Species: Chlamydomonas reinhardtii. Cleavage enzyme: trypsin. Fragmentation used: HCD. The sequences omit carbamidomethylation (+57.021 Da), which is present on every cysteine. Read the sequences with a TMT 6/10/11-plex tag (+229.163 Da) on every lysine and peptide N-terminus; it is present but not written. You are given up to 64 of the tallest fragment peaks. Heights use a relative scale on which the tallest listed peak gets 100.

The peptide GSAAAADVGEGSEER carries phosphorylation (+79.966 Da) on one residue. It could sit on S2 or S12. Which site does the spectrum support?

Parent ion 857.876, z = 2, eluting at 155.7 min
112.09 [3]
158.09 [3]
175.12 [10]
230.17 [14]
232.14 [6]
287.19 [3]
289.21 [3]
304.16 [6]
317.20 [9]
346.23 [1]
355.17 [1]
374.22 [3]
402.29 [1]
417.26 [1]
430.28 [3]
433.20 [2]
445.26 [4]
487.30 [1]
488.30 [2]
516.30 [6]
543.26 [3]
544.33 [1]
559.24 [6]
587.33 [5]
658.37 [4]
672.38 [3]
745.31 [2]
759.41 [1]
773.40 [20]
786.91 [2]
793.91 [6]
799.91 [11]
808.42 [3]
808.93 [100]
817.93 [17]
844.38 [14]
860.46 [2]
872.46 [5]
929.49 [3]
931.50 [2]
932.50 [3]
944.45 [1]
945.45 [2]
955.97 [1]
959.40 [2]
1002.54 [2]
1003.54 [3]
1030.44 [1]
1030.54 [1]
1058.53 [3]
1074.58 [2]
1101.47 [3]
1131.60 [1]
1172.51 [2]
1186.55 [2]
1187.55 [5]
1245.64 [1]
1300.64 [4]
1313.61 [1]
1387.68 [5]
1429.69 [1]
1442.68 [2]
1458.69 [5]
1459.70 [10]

The peptide is GSAAAADVGEGS[Phospho]EER, with the modification on S12. It is S12, and not S2, that fits b4+ at 516.30, b5+ at 587.33 and b7+ at 773.40.

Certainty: 99%
What each peak is: b7+ at 773.40 | cleaved tag at 230.17 | y8-H3PO4+ at 844.38 | y1+ at 175.12 | y2+ at 304.16 | y5-H3PO4+ at 559.24 | b4+ at 516.30 | b5+ at 587.33 | b8+ at 872.46 | b3+ at 445.26 | b6+ at 658.37 | y1-NH3+ at 158.09 | imm(R-NH3) at 112.09 | b1+ at 287.19 | b10+ at 1058.53 | y11-H3PO4+ at 1101.47 | b9+ at 929.49 | b2+ at 374.22 | y3+ at 433.20 | a4+ at 488.30 | y12-H3PO4+ at 1172.51 | y9-H3PO4+ at 959.40 | y7-H3PO4+ at 745.31 | a10+ at 1030.54 | b13-H3PO4+ at 1313.61 | a3+ at 417.26 | a2+ at 346.23 | y10-H3PO4+ at 1030.44